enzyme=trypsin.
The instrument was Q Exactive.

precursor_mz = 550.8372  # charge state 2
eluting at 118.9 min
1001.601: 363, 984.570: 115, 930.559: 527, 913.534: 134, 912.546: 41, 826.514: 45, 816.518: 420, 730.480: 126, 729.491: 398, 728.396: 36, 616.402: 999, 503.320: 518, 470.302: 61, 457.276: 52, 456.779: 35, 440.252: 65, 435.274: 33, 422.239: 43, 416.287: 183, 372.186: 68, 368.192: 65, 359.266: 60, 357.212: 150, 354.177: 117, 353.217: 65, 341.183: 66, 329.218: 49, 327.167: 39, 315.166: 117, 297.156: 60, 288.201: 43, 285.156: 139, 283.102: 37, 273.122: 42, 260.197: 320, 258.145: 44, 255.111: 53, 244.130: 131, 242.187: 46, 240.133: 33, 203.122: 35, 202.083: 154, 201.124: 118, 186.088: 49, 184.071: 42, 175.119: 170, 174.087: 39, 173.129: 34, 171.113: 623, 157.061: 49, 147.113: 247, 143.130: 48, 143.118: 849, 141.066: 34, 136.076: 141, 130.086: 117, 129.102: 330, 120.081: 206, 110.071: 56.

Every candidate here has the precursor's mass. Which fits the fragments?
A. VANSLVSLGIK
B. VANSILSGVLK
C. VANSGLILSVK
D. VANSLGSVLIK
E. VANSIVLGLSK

Pick B, VANSILSGVLK. Matched b and y ions per candidate: 10 for A, 13 for B, 8 for C, 11 for D and 9 for E.

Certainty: 0.99
Assignments: y1-H2O+ (129.10); y1-NH3+ (130.09); a2+ (143.12); y1+ (147.11); b2+ (171.11); SI-CO internal (173.13); NS-CO internal (174.09); NS-H2O internal (184.07); AN internal (186.09); SI internal (201.12); NS internal (202.08); LSG-H2O internal (240.13); y2-H2O+ (242.19); SGV internal (244.13); ANS-H2O internal (255.11); LSG internal (258.15); y2+ (260.20); ANS internal (273.12); b3+ (285.16); NSI-H2O internal (297.16); NSI internal (315.17); b4-H2O+ (354.18); LSGV internal (357.21); y3+ (359.27); b4+ (372.19); y4+ (416.29); y9-H2O++ (456.78); y9-NH3++ (457.28); y5+ (503.32); y6+ (616.40); y7+ (729.49); y8+ (816.52); y9-H2O+ (912.55); y9-NH3+ (913.53); y9+ (930.56); y10-NH3+ (984.57); y10+ (1001.60)